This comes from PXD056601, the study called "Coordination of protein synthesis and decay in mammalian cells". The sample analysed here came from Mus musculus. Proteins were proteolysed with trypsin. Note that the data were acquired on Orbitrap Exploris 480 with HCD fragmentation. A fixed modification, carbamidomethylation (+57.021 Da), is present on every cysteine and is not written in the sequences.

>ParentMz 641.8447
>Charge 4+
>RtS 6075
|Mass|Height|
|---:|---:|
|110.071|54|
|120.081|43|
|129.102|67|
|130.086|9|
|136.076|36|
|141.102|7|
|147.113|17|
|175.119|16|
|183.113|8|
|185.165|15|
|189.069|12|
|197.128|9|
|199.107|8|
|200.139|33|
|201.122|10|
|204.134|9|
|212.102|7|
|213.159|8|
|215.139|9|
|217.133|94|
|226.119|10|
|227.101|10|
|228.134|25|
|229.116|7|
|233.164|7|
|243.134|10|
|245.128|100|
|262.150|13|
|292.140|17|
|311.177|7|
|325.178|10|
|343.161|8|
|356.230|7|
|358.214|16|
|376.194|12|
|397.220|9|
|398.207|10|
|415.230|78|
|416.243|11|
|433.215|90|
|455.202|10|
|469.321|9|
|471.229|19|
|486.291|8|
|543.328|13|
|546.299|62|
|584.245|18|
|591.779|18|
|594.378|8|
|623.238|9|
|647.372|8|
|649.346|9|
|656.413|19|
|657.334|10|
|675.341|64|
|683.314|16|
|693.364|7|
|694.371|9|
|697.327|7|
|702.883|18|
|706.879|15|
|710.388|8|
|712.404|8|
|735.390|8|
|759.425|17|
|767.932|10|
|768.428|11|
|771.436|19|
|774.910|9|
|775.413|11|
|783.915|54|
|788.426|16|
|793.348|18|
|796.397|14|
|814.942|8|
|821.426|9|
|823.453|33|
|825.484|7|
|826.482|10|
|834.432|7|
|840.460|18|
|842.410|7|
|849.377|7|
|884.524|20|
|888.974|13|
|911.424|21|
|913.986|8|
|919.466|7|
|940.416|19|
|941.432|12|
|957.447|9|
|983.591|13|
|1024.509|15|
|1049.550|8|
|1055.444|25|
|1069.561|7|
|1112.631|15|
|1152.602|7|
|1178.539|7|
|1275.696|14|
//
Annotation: 175.12 is y1 | 376.19 is y3 | 433.22 is y4 | 546.30 is y5 | 675.34 is y6 | 788.43 is y7 | 919.47 is y8 | 228.13 is b2 | 356.23 is b3 | 712.40 is b6 | 825.48 is b7 | 702.88 is b12^2 | 759.43 is b13^2 | 823.45 is b14^2 | 888.97 is b15^2 | 657.33 is y6-H2O | 694.37 is b12-NH3^2 | 814.94 is b14-NH3^2 | 200.14 is a2 | 110.07 is imm. H
Peptide call: INKIENISNLHQLQMLELGSNR
Certainty: firm
Next best: nothing close
Mods: none | Elemental formula: C109H186N34O35S | Calculated monoisotopic mass: 2563.3541 Da | Precursor error: -1.7 ppm | Matched intensity: 28% | Protein match: Protein phosphatase 1 regulatory subunit 7 (Ppp1r7, Q3UM45) | Taxon: Mus musculus | Neutral mass: 2563.350 Da | Residues the ladder does not order: I1-N2, I4-N6, S8-Q12, S20-N21
Another precursor seems to contribute: NLDFGIDMDSR [z=2] - 262.15 is y2 | 343.16 is b3 | 793.35 is y7 | 940.42 is y8 | 1055.44 is y9